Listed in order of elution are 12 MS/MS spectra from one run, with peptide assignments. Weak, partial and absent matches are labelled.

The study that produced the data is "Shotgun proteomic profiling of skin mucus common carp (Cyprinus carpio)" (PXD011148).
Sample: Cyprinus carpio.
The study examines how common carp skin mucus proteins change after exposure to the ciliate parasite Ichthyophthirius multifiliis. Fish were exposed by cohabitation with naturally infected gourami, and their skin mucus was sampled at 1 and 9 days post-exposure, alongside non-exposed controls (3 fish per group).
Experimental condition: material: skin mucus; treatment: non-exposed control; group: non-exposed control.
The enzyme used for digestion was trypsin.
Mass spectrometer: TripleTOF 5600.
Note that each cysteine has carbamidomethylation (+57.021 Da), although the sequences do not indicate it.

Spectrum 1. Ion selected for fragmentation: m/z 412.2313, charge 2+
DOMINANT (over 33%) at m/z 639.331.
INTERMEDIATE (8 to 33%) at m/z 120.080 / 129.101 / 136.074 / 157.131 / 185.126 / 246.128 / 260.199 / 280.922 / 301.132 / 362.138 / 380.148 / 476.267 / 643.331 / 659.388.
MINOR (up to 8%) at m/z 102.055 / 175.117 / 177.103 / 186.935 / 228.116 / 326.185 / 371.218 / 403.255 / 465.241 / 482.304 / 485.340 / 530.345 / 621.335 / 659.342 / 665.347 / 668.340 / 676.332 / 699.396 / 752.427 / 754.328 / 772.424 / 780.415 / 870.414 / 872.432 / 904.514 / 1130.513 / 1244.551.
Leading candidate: ALYSEIK (60%)
What each peak is: {"y(2)": 260.199, "y(4)": 476.267, "y(5)": 639.331, "y(6)": 752.427, "b(2)": 185.126, "y(1)-H2O": 129.101, "y(5)-H2O": 621.335, "b(6)-H2O": 659.342, "a(2)": 157.131, "imm. E": 102.055, "imm. Y": 136.074}

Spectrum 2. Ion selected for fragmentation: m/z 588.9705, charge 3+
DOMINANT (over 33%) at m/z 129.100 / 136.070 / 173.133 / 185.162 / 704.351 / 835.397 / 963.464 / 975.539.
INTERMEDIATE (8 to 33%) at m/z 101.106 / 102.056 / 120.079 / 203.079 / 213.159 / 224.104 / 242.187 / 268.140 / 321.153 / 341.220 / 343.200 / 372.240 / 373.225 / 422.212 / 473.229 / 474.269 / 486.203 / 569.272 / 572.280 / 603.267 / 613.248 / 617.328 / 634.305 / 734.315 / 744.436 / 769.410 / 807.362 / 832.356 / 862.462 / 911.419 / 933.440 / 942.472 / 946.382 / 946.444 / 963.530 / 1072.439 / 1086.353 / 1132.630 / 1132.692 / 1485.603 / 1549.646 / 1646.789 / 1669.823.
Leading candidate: no confident match

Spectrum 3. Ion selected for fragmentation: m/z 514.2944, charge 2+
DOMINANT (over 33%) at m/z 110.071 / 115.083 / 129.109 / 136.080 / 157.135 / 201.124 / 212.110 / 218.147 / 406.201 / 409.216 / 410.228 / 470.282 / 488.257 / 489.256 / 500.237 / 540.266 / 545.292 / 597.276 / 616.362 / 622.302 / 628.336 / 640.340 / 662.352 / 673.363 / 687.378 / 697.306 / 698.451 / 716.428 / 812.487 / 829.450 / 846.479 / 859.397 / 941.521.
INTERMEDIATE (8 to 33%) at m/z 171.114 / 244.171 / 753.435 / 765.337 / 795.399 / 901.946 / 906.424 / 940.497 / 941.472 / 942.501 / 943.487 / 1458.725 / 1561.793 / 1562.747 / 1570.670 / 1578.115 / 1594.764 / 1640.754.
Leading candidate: none found

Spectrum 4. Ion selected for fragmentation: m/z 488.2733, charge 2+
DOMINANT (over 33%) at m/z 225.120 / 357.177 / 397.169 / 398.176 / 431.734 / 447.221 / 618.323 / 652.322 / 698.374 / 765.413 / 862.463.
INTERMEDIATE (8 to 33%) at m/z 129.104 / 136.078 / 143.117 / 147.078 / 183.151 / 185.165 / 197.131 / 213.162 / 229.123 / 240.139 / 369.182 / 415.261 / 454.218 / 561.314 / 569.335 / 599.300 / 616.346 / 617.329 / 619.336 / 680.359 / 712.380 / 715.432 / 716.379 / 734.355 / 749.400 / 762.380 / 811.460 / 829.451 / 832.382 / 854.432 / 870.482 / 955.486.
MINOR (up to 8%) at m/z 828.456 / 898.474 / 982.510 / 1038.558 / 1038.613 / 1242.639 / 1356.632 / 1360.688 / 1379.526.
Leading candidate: LVTTATEIAG (80%)
What each peak is: {"y(2)": 147.078, "y(9)": 862.463, "b(2)": 213.162, "b(4)": 415.261, "b(7)": 716.379, "b(6)-H2O": 569.335, "b(7)-H2O": 698.374, "b(8)-H2O": 811.460, "a(2)": 185.165}

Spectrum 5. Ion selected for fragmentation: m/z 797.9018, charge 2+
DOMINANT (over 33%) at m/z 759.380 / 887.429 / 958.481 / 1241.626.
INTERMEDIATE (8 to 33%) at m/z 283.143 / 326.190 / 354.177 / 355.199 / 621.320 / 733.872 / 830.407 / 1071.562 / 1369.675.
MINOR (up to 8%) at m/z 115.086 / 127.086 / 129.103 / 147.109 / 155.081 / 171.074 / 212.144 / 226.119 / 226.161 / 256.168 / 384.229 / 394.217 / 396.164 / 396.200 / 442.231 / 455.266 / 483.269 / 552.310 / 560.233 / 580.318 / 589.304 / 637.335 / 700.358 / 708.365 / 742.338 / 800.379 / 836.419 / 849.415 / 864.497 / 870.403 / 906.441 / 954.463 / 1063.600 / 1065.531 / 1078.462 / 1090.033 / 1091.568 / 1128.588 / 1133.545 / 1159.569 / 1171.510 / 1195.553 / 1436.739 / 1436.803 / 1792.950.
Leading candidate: no reliable match

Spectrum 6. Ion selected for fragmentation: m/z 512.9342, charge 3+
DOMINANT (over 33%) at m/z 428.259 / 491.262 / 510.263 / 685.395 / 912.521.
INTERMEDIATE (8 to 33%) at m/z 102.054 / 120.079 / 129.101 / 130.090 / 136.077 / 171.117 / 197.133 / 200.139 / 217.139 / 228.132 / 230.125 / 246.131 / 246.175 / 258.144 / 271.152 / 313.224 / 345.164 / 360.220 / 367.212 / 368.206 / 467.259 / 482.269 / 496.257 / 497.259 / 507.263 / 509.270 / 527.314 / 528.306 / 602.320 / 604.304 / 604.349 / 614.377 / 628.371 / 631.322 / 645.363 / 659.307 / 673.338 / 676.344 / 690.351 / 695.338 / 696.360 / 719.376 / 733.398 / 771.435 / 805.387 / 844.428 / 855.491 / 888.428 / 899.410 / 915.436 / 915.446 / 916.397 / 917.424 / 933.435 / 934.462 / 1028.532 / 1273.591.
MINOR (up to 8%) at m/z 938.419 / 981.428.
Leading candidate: no reliable match

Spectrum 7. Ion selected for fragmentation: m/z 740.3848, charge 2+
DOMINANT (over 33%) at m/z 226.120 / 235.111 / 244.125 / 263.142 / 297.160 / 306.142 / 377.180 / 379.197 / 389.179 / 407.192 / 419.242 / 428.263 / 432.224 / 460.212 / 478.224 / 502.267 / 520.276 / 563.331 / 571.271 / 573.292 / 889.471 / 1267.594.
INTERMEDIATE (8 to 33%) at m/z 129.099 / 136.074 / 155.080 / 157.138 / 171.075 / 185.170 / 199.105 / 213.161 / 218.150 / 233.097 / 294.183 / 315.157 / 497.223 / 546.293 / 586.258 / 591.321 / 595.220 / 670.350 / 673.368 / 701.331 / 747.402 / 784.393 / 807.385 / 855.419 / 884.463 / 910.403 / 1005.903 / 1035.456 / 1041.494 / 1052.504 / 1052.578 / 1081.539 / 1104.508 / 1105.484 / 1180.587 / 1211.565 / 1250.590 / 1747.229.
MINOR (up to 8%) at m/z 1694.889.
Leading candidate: IVSQYSELVNEAK (60%)
What each peak is: {"y(2)": 218.150, "y(8)": 889.471, "y(10)": 1180.587, "y(11)": 1267.594, "b(2)": 213.161, "b(5)": 591.321, "b(7)": 807.385, "y(11)-NH3": 1250.590, "b(5)-H2O": 573.292, "imm. Y": 136.074}

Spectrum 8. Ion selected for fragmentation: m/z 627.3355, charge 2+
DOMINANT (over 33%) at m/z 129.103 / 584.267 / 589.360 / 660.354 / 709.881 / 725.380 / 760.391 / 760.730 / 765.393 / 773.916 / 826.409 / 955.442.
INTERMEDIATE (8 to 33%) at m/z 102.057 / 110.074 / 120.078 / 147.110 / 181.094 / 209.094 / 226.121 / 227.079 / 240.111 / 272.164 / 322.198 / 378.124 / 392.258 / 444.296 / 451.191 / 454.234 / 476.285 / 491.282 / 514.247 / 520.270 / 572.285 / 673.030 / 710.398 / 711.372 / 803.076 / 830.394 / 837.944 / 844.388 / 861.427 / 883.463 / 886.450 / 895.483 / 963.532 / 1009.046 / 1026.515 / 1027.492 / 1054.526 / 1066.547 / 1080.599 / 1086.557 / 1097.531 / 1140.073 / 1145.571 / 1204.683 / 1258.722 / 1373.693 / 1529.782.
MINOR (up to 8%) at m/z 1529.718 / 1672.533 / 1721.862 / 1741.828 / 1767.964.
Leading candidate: unknown

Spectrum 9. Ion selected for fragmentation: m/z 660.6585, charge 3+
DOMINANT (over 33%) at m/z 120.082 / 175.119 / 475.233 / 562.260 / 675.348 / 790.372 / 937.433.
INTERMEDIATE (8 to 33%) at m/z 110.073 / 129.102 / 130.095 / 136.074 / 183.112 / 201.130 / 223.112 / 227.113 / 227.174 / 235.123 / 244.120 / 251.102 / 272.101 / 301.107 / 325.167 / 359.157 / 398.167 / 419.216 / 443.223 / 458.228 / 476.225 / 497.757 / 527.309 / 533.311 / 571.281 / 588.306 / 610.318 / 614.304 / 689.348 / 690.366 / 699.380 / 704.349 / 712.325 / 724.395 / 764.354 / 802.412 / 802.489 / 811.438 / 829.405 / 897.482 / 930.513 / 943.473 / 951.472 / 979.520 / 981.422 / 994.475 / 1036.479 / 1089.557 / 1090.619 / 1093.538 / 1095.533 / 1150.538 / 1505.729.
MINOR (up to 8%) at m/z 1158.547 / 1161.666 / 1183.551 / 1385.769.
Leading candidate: no confident match

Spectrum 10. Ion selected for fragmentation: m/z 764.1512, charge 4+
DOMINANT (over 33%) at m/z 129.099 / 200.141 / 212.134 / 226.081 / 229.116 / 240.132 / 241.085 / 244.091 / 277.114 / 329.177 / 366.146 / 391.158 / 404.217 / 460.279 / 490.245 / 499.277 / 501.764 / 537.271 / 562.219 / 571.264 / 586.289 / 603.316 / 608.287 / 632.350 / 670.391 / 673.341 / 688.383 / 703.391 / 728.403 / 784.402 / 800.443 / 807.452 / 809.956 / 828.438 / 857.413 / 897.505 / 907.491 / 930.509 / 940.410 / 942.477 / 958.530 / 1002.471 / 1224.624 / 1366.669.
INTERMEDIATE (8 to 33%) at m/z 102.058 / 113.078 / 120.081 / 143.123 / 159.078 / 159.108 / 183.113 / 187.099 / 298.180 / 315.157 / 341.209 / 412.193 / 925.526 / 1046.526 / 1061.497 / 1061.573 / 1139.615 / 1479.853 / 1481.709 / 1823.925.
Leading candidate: no reliable match

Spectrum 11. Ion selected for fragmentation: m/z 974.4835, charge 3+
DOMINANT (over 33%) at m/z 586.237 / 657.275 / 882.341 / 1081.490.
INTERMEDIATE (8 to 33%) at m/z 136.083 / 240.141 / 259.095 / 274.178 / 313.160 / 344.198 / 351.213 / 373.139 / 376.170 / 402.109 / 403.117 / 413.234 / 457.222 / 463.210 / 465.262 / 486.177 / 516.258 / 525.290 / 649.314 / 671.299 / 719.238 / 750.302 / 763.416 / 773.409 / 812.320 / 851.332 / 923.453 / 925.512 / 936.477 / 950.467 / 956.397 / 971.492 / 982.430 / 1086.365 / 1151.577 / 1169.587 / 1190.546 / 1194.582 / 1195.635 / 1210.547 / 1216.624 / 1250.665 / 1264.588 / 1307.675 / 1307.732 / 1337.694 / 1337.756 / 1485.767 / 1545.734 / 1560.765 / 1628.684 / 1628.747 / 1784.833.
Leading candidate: no confident match

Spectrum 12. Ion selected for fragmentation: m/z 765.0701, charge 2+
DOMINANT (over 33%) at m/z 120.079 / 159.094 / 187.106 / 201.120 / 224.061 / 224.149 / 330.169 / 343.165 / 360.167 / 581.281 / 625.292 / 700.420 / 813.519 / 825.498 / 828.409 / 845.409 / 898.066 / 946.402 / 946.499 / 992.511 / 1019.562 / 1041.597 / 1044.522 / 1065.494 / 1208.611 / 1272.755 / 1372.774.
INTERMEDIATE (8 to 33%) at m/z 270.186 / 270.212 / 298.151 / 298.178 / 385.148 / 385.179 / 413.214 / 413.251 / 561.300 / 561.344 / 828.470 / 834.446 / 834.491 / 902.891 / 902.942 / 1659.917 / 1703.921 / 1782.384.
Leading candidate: no reliable match